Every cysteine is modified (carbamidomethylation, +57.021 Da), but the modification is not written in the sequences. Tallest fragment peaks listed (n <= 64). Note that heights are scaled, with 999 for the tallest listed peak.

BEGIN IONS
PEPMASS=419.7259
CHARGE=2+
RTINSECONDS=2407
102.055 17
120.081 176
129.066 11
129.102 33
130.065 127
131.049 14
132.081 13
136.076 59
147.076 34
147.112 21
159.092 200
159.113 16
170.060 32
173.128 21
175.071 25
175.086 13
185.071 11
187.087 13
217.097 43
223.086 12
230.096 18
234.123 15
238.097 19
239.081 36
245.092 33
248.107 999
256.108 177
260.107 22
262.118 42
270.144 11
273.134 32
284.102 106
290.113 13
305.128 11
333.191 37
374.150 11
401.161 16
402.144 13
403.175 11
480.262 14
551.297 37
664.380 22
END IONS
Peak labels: 120.081 is F immonium, 129.102 is y1-H2O, 147.076 is a2, 147.112 is y1, 159.092 is W immonium, 175.071 is b2, 270.144 is b3-H2O, 333.191 is y2, 480.262 is y3, 551.297 is y4, 664.380 is y5
Suggested sequence: SSLAFWK
Assignment confidence: 85%
Modified residues: none; Theoretical neutral mass: 837.4385 Da; Error: -1.5 ppm; Matched intensity: 24%; Bonds covered: 5 of 6; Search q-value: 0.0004; Source protein: Beta-2-glycoprotein 1 (APOH, P02749); Position in protein: 330-336; Observed mass: 837.437 Da; Peptide ends: one end was not made by the enzyme

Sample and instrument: Organisms in this study: Homo sapiens and Mycobacterium tuberculosis H37Rv. Recorded for this sample: material: exhaled breath condensate; extract: total protein, trypsin digest. Proteins were digested with trypsin. Spectrometer: Q Exactive HF-X.